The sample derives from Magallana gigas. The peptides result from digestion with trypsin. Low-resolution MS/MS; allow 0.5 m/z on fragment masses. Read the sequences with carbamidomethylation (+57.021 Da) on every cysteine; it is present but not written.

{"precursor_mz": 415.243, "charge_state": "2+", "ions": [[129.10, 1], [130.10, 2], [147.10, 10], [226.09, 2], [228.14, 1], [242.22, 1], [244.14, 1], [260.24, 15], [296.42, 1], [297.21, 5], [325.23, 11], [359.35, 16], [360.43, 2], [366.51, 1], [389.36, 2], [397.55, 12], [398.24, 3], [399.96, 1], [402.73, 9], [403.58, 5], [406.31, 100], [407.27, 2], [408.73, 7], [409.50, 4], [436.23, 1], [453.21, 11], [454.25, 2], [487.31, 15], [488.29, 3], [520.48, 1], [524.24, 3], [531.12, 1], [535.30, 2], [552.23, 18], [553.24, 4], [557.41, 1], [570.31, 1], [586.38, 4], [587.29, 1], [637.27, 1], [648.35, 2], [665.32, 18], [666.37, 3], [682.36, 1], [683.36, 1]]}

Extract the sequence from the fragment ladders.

The precursor has m/z 415.243 and charge 2+, which gives a neutral mass of 828.471 Da.

y ions in order from the C-terminus, measured from water plus a proton (19.018):
y1 147.10: +128.08 = K/Q
y2 260.24: +113.14 = L/I
y3 359.35: +99.11 = V
y4 487.31: +127.96 = K/Q
y5 586.38: +99.07 = V
Interval from the last y ion to the full peptide (MH+): 243.10 = a gap that may be D + K/Q, or E + N, or G + W, or R + S (this step gives no order)

From these steps alone: <243.10>V(K/Q)VL(K/Q). L = Leu or Ile.

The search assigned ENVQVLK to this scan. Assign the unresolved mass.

243.10 Da is EN, whose residues add up to 243.086.
The peptide's calculated mass is 828.471 Da.

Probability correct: 0.99
Fragment assignments: 147.10 [y(1)], 260.24 [y(2)], 325.23 [b(3)-18], 359.35 [y(3)], 360.43 [y(3) M+1], 406.31 [precursor-18^2], 453.21 [b(4)-18], 487.31 [y(4)], 488.29 [y(4) M+1], 552.23 [b(5)-18], 586.38 [y(5)], 587.29 [y(5) M+1], 665.32 [b(6)-18]